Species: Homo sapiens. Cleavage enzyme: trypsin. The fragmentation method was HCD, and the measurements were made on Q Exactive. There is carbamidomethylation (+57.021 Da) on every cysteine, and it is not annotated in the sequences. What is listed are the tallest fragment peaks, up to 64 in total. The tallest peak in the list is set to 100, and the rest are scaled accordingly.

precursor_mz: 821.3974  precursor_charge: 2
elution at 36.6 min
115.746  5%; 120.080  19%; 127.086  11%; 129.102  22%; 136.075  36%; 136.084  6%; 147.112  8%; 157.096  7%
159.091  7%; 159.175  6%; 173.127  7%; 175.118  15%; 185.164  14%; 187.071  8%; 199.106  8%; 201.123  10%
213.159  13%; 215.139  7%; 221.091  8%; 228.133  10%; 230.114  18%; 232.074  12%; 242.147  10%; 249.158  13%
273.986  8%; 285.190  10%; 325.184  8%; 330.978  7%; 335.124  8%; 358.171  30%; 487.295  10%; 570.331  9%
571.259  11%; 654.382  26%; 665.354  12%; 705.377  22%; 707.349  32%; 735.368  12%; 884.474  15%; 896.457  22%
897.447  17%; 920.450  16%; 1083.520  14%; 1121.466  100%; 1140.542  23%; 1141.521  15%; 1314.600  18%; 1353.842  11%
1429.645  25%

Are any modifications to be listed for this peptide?
No, there is none to report.

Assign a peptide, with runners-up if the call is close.
VIDSSGYVNPNYTGR
Conf.: secure, 99%
Alternative assignments: -

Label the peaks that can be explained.
175.118	y1
707.349	y6
920.450	y8
1083.520	y9
1140.542	y10
1314.600	y12
1429.645	y13
213.159	b2
185.164	a2
136.075	imm Y

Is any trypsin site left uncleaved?
No missed sites.

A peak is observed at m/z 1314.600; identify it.
The peak at m/z 1314.600 comes from y12, that is, the last 12 residues (SSGYVNPNYTGR), charge 1+.

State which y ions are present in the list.
y1, y6, y8, y9, y10, y12 and y13.

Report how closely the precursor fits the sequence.
The theoretical m/z is 821.3970, which gives an error of +0.5 ppm.